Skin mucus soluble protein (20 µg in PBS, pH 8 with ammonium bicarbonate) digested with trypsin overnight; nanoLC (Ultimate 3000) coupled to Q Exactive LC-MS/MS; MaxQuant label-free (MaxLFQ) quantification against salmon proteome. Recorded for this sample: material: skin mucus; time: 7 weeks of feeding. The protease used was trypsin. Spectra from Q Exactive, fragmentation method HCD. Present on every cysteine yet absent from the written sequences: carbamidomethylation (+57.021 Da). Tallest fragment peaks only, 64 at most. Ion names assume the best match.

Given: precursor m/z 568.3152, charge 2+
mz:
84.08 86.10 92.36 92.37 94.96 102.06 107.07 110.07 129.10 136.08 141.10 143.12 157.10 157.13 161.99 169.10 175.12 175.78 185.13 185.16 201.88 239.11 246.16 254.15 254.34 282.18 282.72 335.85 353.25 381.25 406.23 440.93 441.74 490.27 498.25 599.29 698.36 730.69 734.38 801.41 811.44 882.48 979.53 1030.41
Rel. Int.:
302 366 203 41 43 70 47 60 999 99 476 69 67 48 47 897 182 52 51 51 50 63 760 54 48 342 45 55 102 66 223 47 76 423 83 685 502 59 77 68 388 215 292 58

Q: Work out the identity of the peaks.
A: 175.12 [y_1], 246.16 [y_2], 498.25 [y_4], 599.29 [y_5], 698.36 [y_6], 811.44 [y_7], 406.23 [y_7^2], 882.48 [y_8], 441.74 [y_8^2], 979.53 [y_9], 490.27 [y_9^2], 157.10 [b_2], 254.15 [b_3], 129.10 [a_2], 141.10 [internal PA-CO], 157.13 [internal AL-CO], 169.10 [internal PA], 185.13 [internal AL], 239.11 [internal TH], 282.18 [internal PAL], 381.25 [internal VPAL], 86.10 [Imm-L/I], 110.07 [Imm-H]

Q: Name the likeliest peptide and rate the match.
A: GVPALVTHDAR - 99%

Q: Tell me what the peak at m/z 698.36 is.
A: The signal at m/z 698.36 corresponds to y_6, namely the last 6 residues (VTHDAR), charge 1+.

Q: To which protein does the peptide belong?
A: 40S ribosomal protein S4 (rs4, M4V3H0), residues 135 to 145 (other genes whose proteins hold it: 1).

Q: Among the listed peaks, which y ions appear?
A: y1, y2, y4, y5, y6, y7, y8 and y9.

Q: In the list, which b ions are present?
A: b2 and b3.